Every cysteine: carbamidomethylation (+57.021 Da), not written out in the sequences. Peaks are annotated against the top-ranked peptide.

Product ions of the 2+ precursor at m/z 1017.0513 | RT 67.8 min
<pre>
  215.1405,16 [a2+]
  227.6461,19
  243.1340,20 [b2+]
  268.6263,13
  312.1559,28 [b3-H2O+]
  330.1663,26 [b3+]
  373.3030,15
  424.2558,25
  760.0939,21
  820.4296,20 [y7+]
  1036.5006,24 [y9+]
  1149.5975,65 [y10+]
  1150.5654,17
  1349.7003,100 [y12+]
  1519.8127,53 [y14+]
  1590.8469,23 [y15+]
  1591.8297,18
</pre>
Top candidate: LESIAGLTVLTDVEVNGFR
Certainty: 90%
Also possible: none close
Theoretical neutral mass: 2032.0841 Da
Precursor error: +2.0 ppm
Share of listed intensity explained: 75%
Cleavages seen: 8 of 18
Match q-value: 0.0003
Organism: Myxococcus xanthus
Precursor neutral mass: 2032.088 Da
Stretches of unproven order: L1-E2, G6-L7, T8-V9, T11-D12, V13-R19

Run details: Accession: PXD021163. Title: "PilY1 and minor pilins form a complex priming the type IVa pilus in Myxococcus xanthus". The sample was prepared from Myxococcus xanthus DK 1622. Recorded for this sample: strain: DK1622 derivative. enzyme=trypsin. Instrument used: Q Exactive.